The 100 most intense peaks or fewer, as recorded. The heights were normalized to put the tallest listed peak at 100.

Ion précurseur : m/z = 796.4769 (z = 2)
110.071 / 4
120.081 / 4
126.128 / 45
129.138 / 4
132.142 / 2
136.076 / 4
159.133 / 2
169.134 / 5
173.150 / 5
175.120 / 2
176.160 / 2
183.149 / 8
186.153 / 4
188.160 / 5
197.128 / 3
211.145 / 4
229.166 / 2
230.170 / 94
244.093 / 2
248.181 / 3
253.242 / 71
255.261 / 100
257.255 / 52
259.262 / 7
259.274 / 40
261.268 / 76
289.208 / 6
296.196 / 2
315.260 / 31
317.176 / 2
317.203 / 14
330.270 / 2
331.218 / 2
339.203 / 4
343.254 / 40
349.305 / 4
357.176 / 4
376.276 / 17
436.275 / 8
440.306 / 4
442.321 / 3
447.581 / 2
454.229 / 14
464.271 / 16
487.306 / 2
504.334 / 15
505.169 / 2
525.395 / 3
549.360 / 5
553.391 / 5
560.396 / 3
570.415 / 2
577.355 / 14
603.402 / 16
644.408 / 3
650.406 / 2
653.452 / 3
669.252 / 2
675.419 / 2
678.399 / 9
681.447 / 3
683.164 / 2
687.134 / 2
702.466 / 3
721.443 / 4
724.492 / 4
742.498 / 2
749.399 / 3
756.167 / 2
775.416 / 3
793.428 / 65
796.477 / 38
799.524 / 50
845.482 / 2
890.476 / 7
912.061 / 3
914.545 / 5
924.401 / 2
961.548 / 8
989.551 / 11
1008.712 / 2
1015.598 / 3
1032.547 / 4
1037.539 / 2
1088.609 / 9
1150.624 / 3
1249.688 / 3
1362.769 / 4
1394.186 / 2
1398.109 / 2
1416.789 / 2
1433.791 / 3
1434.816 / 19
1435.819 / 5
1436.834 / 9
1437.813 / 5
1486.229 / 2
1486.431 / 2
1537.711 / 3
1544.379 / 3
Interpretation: [TMT6plex]-SFLTDPVVQK[TMT6plex]
Confidence: very high, 99%
Elemental formula: C68[13C]8H124N14[15N]2O20
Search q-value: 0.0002
From protein: MAGUK p55 subfamily member 6 (MGAL_10B005294, A0A8B6DCW7)
Location: 42-51
Taxon: Mytilus galloprovincialis
Measured neutral mass: 1590.939 Da
Fragment matches:
230.170  intact tag
793.428  b5
799.524  y5
126.128  tag reporter
796.477  precursor(2+)
376.276  y1
464.271  b2
603.402  y3
504.334  y2
577.355  b3
317.203  b1
989.551  b7
1088.609  b8
678.399  b4
436.275  a2
961.548  a7
890.476  b6
289.208  a1
914.545  y6
549.360  a3
120.081  imm F
129.138  tag reporter
1015.598  y7
775.416  b5-H2O
702.466  y4
487.306  y2-NH3
650.406  a4
296.196  int(PVV)

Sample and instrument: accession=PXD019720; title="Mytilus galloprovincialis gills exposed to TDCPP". Organism of origin: Mytilus galloprovincialis. Experimental condition: run type: fraction series; material: gills; mixed conditions: control, solvent control (acetone) and TDCPP 10 µg/L at 7 and 28 days; extract: high pH reversed-phase peptide fraction; fraction: fraction 6. Digested with trypsin. Acquisition was done on LTQ Orbitrap Elite.